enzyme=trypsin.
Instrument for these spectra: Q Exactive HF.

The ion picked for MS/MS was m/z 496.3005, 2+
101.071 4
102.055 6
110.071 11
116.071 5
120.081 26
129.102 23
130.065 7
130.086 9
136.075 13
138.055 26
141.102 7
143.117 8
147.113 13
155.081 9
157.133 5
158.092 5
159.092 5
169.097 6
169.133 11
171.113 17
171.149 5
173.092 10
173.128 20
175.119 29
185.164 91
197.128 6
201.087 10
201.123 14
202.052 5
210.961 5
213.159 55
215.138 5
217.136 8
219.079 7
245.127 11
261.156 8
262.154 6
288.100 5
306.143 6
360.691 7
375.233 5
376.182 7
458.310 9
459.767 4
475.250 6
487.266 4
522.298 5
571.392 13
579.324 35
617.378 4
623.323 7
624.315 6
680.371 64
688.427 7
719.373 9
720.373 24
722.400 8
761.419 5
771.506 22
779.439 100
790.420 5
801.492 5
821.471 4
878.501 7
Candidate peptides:
1. LVVTGFISR - very high
Elemental formula: C46H78N12O12
Precursor error: +0.2 ppm
Explained intensity: 52%
Precursor neutral mass: 990.586 Da
Labelled peaks: 120.081: immonium F | 158.092: y1-NH3 | 173.128: internal-VT-CO | 175.119: y1 | 185.164: a2 | 201.123: internal-VT | 213.159: b2 | 262.154: y2 | 306.143: internal-TGF | 375.233: y3 | 522.298: y4 | 579.324: y5 | 680.371: y6 | 779.439: y7 | 878.501: y8